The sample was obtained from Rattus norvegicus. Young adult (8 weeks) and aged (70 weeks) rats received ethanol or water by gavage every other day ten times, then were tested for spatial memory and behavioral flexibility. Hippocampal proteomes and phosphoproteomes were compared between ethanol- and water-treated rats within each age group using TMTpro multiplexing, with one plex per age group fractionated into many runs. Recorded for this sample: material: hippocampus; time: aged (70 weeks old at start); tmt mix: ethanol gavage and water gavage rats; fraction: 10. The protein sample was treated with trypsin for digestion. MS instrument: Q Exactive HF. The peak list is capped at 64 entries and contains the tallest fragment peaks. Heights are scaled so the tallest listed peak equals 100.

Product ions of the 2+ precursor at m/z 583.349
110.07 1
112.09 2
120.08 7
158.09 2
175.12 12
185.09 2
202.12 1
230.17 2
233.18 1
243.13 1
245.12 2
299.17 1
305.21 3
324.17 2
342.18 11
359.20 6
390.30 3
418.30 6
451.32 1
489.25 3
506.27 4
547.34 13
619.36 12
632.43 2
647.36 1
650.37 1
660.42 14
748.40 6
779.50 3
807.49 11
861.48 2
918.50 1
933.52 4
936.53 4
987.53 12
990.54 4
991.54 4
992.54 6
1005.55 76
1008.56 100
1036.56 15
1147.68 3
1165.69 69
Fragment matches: 112.09 [Imm-R-NH3]; 120.08 [Imm-F]; 158.09 [y1-NH3]; 175.12 [y1]; 245.12 [y2-NH3]; 305.21 [intact tag]; 342.18 [y3-NH3]; 359.20 [y3]; 390.30 [a1]; 418.30 [b1]; 489.25 [y4-NH3]; 506.27 [y4]; 547.34 [b2]; 619.36 [y5]; 632.43 [a3]; 660.42 [b3]; 748.40 [y6]; 779.50 [a4]; 807.49 [b4]; 1165.69 [prec]
Plausible peptides:
1. [TMTpro]-IEIFPSR (prob. 99%)
Modified residues: a TMTpro tag on the N-terminus
Calculated monoisotopic mass: 1164.6827 Da
Bonds covered: 5 of 6
Measured neutral mass: 1164.683 Da
Residues the ladder does not order: P5-S6